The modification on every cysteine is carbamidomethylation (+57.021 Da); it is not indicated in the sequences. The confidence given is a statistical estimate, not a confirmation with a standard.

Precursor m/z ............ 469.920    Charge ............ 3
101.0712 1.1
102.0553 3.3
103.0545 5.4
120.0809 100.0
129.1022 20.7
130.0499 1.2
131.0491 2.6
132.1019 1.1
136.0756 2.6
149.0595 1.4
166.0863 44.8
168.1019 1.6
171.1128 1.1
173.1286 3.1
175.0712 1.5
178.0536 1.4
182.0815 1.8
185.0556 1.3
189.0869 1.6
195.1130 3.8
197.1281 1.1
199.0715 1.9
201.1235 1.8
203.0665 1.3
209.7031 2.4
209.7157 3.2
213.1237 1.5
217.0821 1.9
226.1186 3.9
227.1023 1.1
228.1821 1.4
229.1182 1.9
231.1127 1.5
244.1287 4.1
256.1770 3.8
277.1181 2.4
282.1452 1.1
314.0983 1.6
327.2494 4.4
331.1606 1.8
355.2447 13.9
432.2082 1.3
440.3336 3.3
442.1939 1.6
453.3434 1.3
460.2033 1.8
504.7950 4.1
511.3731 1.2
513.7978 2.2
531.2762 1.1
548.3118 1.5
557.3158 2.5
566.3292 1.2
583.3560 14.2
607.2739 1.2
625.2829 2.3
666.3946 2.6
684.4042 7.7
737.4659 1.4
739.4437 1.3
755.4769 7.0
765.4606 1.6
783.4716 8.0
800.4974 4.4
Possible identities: {"RVVLDTVKDSEF": "secure, 99%"}
Mods: none | Intensity explained: 76% | Protein: VWFD domain-containing protein (BOX15_Mlig008746g5, A0A267G4B8) | Position in protein: 537-548 | Taxon: Macrostomum lignano | Residues whose order the peaks leave open: R1-V2, L4-D5, K8-D9
Fragment assignments:
ion	m/z
y1	166.0863
y5	625.2829
b2	256.1770
b3	355.2447
b5	583.3560
b6	684.4042
b7	783.4716
b9++	513.7978
b10++	557.3158
y2-H2O	277.1181
y5-H2O	607.2739
b2-NH3++	120.0809
b5-NH3	566.3292
b6-H2O	666.3946
b7-H2O	765.4606
b9-H2O++	504.7950
b10-H2O++	548.3118
a2	228.1821
a3	327.2494
a7	755.4769
TV-CO internal	173.1286
DS-CO internal	175.0712
DS-H2O internal	185.0556
DT-CO internal	189.0869
DT-H2O internal	199.0715
TV internal	201.1235
DS internal	203.0665
DT internal	217.0821
LD internal	229.1182
KD internal	244.1287
KDS internal	331.1606
KDSE internal	460.2033
imm(E)	102.0553

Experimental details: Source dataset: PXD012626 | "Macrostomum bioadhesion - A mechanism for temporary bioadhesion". The biological source of the sample is Macrostomum lignano. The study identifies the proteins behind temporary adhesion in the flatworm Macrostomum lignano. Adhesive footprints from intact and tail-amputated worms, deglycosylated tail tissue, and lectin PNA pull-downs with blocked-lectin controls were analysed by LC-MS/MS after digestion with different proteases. Conditions of this sample: strain: DV1; material: adhesive footprints. The proteins were cleaved with chymotrypsin. Spectra were recorded on Q Exactive using HCD fragmentation.